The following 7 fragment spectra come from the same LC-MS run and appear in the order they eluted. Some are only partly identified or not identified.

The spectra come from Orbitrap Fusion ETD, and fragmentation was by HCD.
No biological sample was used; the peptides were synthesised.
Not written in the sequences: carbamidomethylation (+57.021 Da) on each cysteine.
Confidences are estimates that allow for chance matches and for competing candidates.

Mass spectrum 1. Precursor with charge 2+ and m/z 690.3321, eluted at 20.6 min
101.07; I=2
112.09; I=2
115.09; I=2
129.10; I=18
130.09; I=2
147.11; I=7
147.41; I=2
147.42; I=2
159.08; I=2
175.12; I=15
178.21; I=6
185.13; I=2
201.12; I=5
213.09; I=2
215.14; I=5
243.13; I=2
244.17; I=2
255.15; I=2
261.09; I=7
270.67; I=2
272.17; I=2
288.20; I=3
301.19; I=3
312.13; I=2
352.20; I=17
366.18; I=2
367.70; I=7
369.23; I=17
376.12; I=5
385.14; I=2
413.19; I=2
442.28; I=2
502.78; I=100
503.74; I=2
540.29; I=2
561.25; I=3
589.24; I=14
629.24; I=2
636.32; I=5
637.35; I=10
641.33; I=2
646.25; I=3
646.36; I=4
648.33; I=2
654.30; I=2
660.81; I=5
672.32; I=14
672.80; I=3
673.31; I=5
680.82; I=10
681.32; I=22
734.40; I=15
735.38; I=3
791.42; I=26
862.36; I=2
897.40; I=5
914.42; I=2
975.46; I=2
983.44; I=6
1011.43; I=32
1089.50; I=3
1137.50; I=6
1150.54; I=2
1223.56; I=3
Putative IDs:
* YD[Dehydrated]DGRGPPGNPPR - fair
* YDD[Dehydrated]GRGPPGNPPR - speculative
Observed mass: 1378.650 Da
Marked peaks under the best match: 112.09 [immonium R-NH3], 175.12 [y1], 255.15 [y2-NH3], 261.09 [b2], 272.17 [y2], 352.20 [y3-NH3], 366.18 [PPGN internal], 367.70 [y7²⁺], 369.23 [y3], 376.12 [b3], 502.78 [y10²⁺], 540.29 [y5], 561.25 [a5], 589.24 [b5], 629.24 [b6-NH3], 637.35 [y6], 681.32 [p-H2O²⁺], 734.40 [y7], 791.42 [y8], 897.40 [b9], 983.44 [a10], 1011.43 [b10]

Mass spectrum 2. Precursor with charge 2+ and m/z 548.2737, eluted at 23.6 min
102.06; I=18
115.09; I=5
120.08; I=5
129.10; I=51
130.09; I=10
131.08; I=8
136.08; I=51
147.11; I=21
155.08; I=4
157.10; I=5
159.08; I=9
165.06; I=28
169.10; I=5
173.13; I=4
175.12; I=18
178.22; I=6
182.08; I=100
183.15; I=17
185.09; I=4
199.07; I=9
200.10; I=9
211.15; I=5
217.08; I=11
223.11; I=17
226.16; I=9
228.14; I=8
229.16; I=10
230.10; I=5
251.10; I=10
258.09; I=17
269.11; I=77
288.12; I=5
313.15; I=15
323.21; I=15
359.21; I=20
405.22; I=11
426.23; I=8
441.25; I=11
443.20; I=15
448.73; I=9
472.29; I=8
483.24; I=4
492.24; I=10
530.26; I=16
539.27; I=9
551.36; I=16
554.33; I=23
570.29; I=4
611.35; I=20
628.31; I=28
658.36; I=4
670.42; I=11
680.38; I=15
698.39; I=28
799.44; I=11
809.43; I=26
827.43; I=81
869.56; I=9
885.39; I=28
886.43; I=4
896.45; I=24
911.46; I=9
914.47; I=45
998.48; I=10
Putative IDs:
* KPSGALGSESY - firm
Modifications: none | Precursor error: +7.7 ppm | Observed mass: 1094.533 Da
Marked peaks: 102.06 [immonium E], 136.08 [immonium Y], 157.10 [PS-CO internal], 182.08 [y1], 185.09 [PS internal], 199.07 [SE-H2O internal], 217.08 [SE internal], 226.16 [b2], 251.10 [y2-H2O], 269.11 [y2], 313.15 [PSGA internal], 405.22 [b9-H2O²⁺], 426.23 [PSGAL internal], 441.25 [b5], 448.73 [b10-H2O²⁺], 539.27 [p-H2O²⁺], 554.33 [b6], 611.35 [b7], 698.39 [b8], 799.44 [a9], 809.43 [b9-H2O], 827.43 [b9], 896.45 [b10-H2O], 914.47 [b10]

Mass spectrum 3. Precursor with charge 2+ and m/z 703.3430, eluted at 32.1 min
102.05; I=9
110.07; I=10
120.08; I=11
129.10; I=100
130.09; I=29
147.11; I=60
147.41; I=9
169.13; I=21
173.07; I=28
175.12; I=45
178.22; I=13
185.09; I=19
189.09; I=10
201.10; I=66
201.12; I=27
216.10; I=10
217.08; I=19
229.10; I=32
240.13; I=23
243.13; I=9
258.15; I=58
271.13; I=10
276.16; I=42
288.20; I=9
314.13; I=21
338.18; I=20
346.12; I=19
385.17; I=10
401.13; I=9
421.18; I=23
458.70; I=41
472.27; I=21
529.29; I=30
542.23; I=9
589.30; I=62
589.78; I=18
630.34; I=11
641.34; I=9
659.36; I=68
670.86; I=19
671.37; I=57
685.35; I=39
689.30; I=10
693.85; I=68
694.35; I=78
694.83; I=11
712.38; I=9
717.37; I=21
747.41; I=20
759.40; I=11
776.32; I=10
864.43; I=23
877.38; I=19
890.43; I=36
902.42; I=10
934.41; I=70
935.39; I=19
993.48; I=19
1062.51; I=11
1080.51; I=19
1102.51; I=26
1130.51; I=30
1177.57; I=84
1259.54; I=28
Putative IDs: unidentified
Observed mass: 1404.671 Da

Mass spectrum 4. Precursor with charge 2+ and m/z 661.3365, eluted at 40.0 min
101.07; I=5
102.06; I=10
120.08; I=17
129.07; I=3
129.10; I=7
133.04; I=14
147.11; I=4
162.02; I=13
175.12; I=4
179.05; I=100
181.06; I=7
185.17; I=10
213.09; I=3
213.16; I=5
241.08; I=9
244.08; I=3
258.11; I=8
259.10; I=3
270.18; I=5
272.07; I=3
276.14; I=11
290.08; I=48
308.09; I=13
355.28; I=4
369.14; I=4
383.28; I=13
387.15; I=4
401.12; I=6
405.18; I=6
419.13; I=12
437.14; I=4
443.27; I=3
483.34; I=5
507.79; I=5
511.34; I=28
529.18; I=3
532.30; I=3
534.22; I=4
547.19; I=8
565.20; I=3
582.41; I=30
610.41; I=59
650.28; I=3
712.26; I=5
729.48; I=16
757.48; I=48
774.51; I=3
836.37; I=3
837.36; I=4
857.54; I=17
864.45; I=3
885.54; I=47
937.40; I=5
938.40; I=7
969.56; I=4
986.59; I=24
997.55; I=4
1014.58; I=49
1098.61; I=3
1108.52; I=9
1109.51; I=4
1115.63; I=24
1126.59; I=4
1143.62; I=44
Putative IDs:
* RLLQVFQEEC - firm
Modifications: only the fixed ones | Precursor error: +6.7 ppm | Observed mass: 1320.658 Da
Marked peaks: 101.07 [immonium Q], 102.06 [immonium E], 120.08 [immonium F], 133.04 [immonium C(cam)], 179.05 [y1], 241.08 [EE-H2O internal], 258.11 [QE internal], 259.10 [EE internal], 276.14 [FQ internal], 290.08 [y2-H2O], 308.09 [y2], 355.28 [a3], 369.14 [QEE-H2O internal], 383.28 [b3], 387.15 [QEE internal], 405.18 [FQE internal], 419.13 [y3-H2O], 437.14 [y3], 443.27 [b7²⁺], 483.34 [a4], 507.79 [b8²⁺], 511.34 [b4], 534.22 [FQEE internal], 547.19 [y4-H2O], 565.20 [y4], 582.41 [a5], 610.41 [b5], 712.26 [y5], 729.48 [a6], 757.48 [b6], 857.54 [a7], 885.54 [b7], 986.59 [a8], 997.55 [b8-NH3], 1014.58 [b8], 1115.63 [a9], 1126.59 [b9-NH3], 1143.62 [b9]

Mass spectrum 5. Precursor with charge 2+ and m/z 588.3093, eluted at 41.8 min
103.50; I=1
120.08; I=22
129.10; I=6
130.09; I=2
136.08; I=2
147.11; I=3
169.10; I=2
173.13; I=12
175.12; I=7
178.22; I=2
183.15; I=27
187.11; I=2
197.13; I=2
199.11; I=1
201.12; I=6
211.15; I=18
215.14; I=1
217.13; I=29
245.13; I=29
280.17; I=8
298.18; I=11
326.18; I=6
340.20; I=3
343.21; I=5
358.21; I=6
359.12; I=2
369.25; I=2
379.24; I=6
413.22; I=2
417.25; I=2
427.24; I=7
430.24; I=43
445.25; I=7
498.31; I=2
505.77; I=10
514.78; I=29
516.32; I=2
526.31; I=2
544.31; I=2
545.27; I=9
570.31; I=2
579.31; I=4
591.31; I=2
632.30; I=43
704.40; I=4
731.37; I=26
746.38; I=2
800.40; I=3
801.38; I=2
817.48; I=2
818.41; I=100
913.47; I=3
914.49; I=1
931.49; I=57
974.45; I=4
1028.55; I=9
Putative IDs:
* FPLSVSDSPAR - firm
Modifications: none | Precursor error: +4.9 ppm | Observed mass: 1174.604 Da
Marked peaks: 120.08 [immonium F], 169.10 [PA internal], 173.13 [LS-CO internal], 175.12 [y1], 183.15 [PL-CO internal], 187.11 [SV internal], 201.12 [LS internal], 211.15 [PL internal], 217.13 [a2], 245.13 [b2], 280.17 [PLS-H2O internal], 298.18 [PLS internal], 326.18 [y3-NH3], 340.20 [b3-H2O], 343.21 [y3], 358.21 [b3], 413.22 [y4-NH3], 417.25 [a4], 427.24 [b4-H2O], 430.24 [y4], 445.25 [b4], 505.77 [y10-H2O²⁺], 514.78 [y10²⁺], 526.31 [b5-H2O], 545.27 [y5], 579.31 [p-H2O²⁺], 632.30 [y6], 731.37 [y7], 746.38 [b7], 800.40 [y8-H2O], 801.38 [y8-NH3], 818.41 [y8], 931.49 [y9], 1028.55 [y10]

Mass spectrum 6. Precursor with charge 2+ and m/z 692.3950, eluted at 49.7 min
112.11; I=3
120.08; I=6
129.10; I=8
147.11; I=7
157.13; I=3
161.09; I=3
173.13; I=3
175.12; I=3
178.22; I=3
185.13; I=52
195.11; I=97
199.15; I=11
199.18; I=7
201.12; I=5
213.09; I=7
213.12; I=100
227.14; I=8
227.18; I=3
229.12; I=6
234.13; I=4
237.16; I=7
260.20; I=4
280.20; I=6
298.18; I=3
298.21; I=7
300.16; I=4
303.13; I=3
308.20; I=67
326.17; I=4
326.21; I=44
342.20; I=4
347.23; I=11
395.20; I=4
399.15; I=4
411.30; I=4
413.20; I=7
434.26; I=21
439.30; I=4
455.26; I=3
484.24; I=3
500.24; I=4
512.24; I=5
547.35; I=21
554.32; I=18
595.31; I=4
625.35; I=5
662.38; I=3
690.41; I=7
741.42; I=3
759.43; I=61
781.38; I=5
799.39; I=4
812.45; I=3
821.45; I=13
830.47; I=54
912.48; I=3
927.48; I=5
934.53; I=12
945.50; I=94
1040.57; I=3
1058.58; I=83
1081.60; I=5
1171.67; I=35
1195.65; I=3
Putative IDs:
* [Delta:H(2)C(2)]-VSIIDAPDISSLK - good
Modifications: an acetaldehyde adduct on the N-terminus | Precursor error: +7.0 ppm | Observed mass: 1382.775 Da
Marked peaks: 129.10 [y1-H2O], 147.11 [y1], 173.13 [SI-CO internal], 185.13 [a2], 195.11 [b2-H2O], 199.18 [II-CO internal], 201.12 [SI internal], 213.09 [PD internal], 213.12 [b2], 227.18 [II internal], 229.12 [ID internal], 260.20 [y2], 298.21 [a3], 300.16 [IDA internal], 308.20 [b3-H2O], 326.17 [PDI internal], 326.21 [b3], 342.20 [IID internal], 347.23 [y3], 399.15 [DAPD internal], 411.30 [a4], 413.20 [PDIS internal], 434.26 [y4], 439.30 [b4], 500.24 [PDISS internal], 547.35 [y5], 554.32 [b5], 662.38 [y6], 741.42 [y7-H2O], 759.43 [y7], 812.45 [y8-H2O], 830.47 [y8], 927.48 [y9-H2O], 945.50 [y9], 1040.57 [y10-H2O], 1058.58 [y10], 1171.67 [y11]

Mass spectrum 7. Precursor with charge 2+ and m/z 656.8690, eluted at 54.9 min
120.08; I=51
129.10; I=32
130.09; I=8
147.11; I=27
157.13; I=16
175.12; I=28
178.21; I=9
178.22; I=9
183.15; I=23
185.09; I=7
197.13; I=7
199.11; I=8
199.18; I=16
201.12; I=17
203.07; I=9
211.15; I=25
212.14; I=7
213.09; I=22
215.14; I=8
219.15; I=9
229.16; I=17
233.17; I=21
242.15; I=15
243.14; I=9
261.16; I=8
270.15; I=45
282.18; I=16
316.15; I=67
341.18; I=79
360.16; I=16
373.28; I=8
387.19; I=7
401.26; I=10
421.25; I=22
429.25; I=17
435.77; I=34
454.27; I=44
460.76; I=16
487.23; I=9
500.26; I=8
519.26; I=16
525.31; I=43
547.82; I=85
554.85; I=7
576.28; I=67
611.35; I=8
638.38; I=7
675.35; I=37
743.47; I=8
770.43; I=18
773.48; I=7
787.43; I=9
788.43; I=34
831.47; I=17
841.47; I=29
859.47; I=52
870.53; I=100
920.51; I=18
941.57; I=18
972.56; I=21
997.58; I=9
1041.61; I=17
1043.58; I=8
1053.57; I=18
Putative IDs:
* [Acetyl]-GGLALALVGTQDR - good
Modifications: acetylation on the N-terminus | Precursor error: +6.7 ppm | Observed mass: 1311.723 Da
Marked peaks: 175.12 [y1], 242.15 [a3], 270.15 [b3], 341.18 [b4], 454.27 [b5], 519.26 [y4], 525.31 [b6], 576.28 [y5], 675.35 [y6], 770.43 [y7-H2O], 788.43 [y7], 859.47 [y8], 972.56 [y9], 1043.58 [y10]